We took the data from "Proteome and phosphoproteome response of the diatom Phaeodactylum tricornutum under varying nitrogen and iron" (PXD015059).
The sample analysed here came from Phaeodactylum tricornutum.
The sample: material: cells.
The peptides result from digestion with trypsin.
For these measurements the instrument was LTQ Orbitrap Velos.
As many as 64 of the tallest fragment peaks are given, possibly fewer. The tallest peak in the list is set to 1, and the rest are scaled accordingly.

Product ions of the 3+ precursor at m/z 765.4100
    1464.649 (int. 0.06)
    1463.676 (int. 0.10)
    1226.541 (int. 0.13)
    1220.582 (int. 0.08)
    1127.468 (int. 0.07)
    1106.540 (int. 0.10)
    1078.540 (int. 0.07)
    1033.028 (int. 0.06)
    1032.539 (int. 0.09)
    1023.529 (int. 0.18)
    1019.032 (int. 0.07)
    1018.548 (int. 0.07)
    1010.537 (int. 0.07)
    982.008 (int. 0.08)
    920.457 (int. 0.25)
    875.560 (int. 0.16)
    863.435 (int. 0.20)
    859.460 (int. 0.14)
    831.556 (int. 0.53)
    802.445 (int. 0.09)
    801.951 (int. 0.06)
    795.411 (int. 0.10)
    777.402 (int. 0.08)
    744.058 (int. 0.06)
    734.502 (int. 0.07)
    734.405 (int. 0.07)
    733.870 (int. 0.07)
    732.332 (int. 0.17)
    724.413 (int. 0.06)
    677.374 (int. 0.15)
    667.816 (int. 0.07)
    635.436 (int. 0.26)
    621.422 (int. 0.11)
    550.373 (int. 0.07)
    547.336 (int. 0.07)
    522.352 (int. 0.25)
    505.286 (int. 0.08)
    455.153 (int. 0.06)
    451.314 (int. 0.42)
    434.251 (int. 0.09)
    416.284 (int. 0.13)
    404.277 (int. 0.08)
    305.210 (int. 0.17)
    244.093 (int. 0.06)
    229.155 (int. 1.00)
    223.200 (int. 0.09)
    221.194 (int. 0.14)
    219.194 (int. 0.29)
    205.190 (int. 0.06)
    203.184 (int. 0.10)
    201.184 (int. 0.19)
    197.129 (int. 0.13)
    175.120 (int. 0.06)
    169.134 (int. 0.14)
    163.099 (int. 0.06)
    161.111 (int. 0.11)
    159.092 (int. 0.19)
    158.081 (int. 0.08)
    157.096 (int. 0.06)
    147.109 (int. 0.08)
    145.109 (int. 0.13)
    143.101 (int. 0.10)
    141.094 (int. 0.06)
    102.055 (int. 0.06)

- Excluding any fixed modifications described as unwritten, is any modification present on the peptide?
  Yes. What should be reported: an iTRAQ 8-plex tag on the N-terminus and an iTRAQ 8-plex tag on K16.

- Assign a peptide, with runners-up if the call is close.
  1) [iTRAQ8plex]-EATAGEGWNNEPVLAK[iTRAQ8plex] [confident, 99%]

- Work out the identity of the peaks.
  immonium E	102.055
immonium W	159.092
int. GEG	244.093
tag ion	305.210
y5²⁺	416.284
b1	434.251
y1	451.314
b2	505.286
y2	522.352
y3	635.436
b4	677.374
b5	734.405
y4	734.502
y5	831.556
b6	863.435
b7	920.457
a8	1078.540
b8	1106.540
b9	1220.582
b11	1463.676

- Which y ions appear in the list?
  y1, y2, y3, y4 and y5.

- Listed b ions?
  b1, b2, b4, b5, b6, b7, b8, b9 and b11.